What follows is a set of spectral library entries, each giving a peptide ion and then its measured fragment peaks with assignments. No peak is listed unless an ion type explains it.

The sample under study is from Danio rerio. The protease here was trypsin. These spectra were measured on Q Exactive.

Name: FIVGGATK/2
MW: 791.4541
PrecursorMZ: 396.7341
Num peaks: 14
72.08 65 immonium V
74.06 17 immonium T
84.08 18 immonium K-17
86.10 100 immonium L/I
120.08 96 immonium F
129.10 23 y1-18
130.09 7 y1-17
147.11 12 y1
230.15 4 y2-18
233.17 36 a2
248.16 11 y2
261.16 5 b2
433.24 10 y5
532.31 20 y6
Reliability: fairly confident, 95%

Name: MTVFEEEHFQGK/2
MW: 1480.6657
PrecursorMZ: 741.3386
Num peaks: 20
102.06 30 immonium E
104.05 25 immonium M
110.07 55 immonium H
120.08 100 immonium F
129.10 83 y1-18
130.09 15 y1-17
147.11 36 y1
173.13 45 int. TV-28
187.11 19 y2-17
201.12 33 int. TV
204.13 25 y2
205.10 33 a2
215.08 66 b2-18
233.10 40 b2
314.15 35 b3-18
479.26 18 y4
616.32 15 y5
874.41 18 y7
1003.44 17 y8
1150.51 30 y9
Reliability: confident, 99%

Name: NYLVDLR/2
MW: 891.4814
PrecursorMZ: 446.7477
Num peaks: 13
72.08 54 immonium V
86.10 100 immonium L/I
87.06 10 a1
88.04 27 immonium D
136.08 60 immonium Y
175.12 30 y1
187.11 82 int. VD-28
215.10 7 int. VD
250.12 51 a2
288.20 73 y2
403.23 9 y3
502.30 18 y4
615.38 22 y5
Reliability: confident, 98%

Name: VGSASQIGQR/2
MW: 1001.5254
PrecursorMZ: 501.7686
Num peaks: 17
72.08 100 immonium V
84.04 18 immonium Q-17
86.10 60 immonium L/I
101.07 21 immonium Q
129.10 25 a2
143.12 25 int. IG-28
157.10 19 b2
171.11 7 int. IG
175.12 16 y1
226.12 7 b3-18
242.15 4 int. QI
244.13 3 b3
360.20 10 y3
473.28 10 y4
601.34 3 y5
688.37 12 y6
903.45 12 y9
Reliability: confident, 99%